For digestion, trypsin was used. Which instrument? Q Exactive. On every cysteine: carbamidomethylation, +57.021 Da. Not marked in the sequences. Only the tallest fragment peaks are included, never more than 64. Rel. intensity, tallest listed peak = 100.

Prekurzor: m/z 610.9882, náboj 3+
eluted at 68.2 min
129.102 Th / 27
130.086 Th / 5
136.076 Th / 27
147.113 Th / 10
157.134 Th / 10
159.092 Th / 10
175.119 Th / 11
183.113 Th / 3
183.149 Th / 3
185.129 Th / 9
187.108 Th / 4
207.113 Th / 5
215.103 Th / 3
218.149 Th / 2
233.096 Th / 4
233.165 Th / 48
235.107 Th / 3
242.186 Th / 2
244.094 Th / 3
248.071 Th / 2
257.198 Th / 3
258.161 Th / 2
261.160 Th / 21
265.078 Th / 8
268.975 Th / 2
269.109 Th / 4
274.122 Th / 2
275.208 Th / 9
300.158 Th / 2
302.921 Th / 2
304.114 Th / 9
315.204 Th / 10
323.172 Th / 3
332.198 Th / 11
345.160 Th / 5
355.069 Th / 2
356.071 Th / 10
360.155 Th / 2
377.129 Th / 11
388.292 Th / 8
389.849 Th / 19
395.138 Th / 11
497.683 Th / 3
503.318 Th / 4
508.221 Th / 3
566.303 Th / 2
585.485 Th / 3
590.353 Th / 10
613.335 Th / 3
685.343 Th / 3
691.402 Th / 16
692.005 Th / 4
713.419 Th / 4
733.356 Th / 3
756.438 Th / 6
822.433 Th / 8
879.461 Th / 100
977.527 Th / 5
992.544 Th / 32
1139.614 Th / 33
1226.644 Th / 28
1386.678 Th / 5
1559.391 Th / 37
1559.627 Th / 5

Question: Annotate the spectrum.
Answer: 147.113 (y1 +K); 275.208 (y2 +K); 388.292 (y3 +L); 503.318 (y4 +D); 590.353 (y5 +S); 691.402 (y6 +T); 822.433 (y7 +M); 879.461 (y8 +G); 992.544 (y9 +I); 1139.614 (y10 +F); 1226.644 (y11 +S); 1386.678 (y12 +C); 261.160 (b2 +FL); 332.198 (b3 +A); 129.102 (y1-H2O); 130.086 (y1-NH3); 257.198 (y2-H2O); 233.165 (a2); 157.134 (int(LA-CO)); 185.129 (int(LA)); 207.113 (int(SF-CO)); 233.096 (int(MT)); 235.107 (int(SF)); 242.186 (int(LK)); 248.071 (int(CS)); 274.122 (int(LC)); 304.114 (int(TSD)); 345.160 (int(ALC)); 377.129 (int(CSF-H2O)); 395.138 (int(CSF)); 508.221 (int(LCSF))

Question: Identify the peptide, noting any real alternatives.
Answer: FLALCSFIGMTSDLKK
Probability correct: 0.99
Not ruled out: nothing close